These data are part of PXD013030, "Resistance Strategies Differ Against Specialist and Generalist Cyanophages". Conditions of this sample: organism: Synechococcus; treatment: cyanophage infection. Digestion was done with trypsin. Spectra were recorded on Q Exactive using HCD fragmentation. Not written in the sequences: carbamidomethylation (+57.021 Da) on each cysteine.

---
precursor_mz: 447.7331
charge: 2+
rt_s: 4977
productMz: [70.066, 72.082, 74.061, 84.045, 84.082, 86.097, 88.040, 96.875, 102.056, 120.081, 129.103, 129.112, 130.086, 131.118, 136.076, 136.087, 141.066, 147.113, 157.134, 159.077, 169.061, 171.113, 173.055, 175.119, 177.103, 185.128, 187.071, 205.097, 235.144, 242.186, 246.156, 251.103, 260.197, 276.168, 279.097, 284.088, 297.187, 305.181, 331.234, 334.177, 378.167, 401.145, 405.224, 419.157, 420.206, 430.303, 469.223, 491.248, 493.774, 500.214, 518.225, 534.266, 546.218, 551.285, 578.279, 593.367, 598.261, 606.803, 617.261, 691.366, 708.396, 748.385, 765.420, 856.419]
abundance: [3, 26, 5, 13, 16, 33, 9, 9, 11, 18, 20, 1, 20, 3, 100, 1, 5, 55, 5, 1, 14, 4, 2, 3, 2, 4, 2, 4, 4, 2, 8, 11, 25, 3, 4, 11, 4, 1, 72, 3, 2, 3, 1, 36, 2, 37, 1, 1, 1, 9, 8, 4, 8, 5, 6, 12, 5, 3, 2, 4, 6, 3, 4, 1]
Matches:
* EGDYVALK	0.99
Mods: none | Molecular formula: C40H63N9O14 | Bond coverage: 7 of 7 | Observed mass: 893.452 Da | Stretches of unproven order: none
Assigned peaks:
Y immonium: 136.076
y3: 331.234
y1: 147.113
y4: 430.303
L/I immonium: 86.097
V immonium: 72.082
y2: 260.197
y1-H2O: 129.103
y1-NH3: 130.086
K-NH3 immonium: 84.082
b2-H2O: 169.061
E-H2O immonium: 84.045
y5: 593.367
b3-H2O: 284.088
internal-DY-CO: 251.103
a1: 102.056
D immonium: 88.040
b5-H2O: 546.218
y6: 708.396
internal-AL-CO: 157.134
internal-AL: 185.128
y7: 765.420
y5++: 297.187
internal-DY: 279.097
internal-VA: 171.113
y6-NH3: 691.366
y7-NH3: 748.385
internal-YVA: 334.177
internal-DYV: 378.167
b2: 187.071
y2-H2O: 242.186
internal-GD: 173.055
b6-H2O: 617.261
a2: 159.077